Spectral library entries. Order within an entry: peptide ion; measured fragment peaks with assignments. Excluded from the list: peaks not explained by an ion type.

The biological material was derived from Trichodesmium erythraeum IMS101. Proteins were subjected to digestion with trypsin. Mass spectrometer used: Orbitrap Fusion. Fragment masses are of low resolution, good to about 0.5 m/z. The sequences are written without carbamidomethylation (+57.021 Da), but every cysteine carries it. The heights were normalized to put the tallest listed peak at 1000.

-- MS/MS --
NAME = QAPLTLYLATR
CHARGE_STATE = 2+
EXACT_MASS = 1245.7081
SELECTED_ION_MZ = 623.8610
peak_mz,relative abundance,Ion
1048.57,699,y9 isotope
1047.53,1000,y9
951.55,112,y8 isotope
950.57,204,y8
838.48,372,y7 isotope
837.44,945,y7
737.45,218,y6 isotope
736.39,564,y6
606.32,180,b6-H2O or y5-NH3
515.26,315,y9-H2O(2+)
460.30,331,y4
347.20,168,y3
312.17,126,y5(2+)
280.11,208,b3-NH3
276.22,153,y2
200.08,258,b2
183.12,302,b2-NH3
182.10,209,b2-H2O
175.09,285,y1
172.10,273,a2
157.09,123,y1-H2O
136.07,318,immonium Y
Conf.: 99%